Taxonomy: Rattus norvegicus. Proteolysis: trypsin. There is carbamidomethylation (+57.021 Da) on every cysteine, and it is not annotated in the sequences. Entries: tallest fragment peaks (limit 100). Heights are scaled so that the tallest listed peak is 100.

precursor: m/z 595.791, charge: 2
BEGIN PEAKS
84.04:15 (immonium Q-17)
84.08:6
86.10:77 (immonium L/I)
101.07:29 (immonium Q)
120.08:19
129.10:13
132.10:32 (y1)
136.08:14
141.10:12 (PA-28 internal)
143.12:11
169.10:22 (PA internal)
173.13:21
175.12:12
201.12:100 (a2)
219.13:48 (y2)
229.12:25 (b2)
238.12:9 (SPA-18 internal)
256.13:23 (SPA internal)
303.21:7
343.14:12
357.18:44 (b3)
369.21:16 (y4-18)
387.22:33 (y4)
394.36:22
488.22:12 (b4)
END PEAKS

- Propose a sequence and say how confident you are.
  DIQMTQSPASL
Estimated confidence: high

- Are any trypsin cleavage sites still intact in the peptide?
  Missed cleavages: none.

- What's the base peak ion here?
  The signal at m/z 201.12 is annotated a2: the first 2 residues (DI), charge 1+, minus CO.

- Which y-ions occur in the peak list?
  y1, y2 and y4.